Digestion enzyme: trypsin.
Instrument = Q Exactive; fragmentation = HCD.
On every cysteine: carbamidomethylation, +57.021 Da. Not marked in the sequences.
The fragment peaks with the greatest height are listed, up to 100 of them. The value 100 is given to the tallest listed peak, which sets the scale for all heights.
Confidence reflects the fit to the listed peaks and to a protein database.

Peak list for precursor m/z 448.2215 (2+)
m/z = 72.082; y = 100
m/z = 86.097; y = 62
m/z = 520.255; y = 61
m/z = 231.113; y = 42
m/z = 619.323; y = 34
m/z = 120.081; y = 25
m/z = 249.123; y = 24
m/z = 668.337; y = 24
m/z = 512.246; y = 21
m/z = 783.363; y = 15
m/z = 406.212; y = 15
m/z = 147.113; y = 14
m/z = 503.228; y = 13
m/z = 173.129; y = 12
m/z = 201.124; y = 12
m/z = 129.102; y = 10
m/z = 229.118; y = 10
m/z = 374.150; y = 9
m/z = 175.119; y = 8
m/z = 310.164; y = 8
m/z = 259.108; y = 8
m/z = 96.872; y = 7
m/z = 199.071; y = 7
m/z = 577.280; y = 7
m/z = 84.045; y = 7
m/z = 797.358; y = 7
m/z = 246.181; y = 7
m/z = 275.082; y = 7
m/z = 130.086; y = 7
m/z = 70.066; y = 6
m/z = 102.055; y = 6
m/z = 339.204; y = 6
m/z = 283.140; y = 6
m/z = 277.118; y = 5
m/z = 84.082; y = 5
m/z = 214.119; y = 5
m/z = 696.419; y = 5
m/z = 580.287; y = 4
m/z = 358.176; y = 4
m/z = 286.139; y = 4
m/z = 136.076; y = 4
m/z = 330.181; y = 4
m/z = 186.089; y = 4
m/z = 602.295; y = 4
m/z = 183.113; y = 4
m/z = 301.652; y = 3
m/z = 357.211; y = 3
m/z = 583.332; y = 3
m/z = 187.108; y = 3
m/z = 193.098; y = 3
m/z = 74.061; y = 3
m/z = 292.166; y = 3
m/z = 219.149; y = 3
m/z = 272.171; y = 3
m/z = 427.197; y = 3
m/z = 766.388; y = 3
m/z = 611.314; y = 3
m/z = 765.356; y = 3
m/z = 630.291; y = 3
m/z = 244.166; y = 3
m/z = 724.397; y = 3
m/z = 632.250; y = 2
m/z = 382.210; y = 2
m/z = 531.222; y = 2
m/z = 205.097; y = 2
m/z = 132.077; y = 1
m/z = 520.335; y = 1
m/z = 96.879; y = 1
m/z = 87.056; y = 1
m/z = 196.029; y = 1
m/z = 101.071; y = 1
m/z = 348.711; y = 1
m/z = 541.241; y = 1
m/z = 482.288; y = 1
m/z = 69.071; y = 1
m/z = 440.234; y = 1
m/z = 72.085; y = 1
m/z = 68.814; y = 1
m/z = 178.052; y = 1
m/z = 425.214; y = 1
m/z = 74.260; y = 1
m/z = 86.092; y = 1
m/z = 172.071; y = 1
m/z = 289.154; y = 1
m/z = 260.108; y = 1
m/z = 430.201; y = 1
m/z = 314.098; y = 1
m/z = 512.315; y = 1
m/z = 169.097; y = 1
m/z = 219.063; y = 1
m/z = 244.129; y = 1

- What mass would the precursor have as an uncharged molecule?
  894.428 Da, the result of (m/z minus 1.00728) times 2.

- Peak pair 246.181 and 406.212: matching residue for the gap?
  The spacing comes out at 160.031. That corresponds to cysteine (C) with carbamidomethylation, residue mass 160.031.

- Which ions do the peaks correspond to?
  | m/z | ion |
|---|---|
| 72.082 | imm V |
| 84.045 | imm E-H2O |
| 84.082 | imm K-NH3 |
| 87.056 | imm N |
| 102.055 | a1 |
| 120.081 | imm F |
| 129.102 | y1-H2O |
| 130.086 | y1-NH3 |
| 147.113 | y1 |
| 214.119 | int(VN) |
| 246.181 | y2 |
| 249.123 | a2 |
| 259.108 | b2-H2O |
| 260.108 | int(CV) |
| 275.082 | int(NC) |
| 277.118 | b2 |
| 301.652 | y5-NH3²⁺ |
| 310.164 | y5²⁺ |
| 358.176 | b3-H2O |
| 374.150 | int(VNC) |
| 406.212 | y3 |
| 503.228 | y4-NH3 |
| 520.255 | y4 |
| 602.295 | y5-NH3 |
| 619.323 | y5 |
| 632.250 | b5-H2O |
| 766.388 | y6 |

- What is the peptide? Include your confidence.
  EFVNCVK
Est. probability: 99%

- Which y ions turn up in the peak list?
  y1, y2, y3, y4, y5 and y6.

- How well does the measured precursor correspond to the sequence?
  The m/z calculates to 448.2207, so the error is +1.7 ppm.

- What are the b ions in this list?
  b2.

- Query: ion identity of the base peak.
  The peak at m/z 72.082 is imm V: the immonium ion of valine.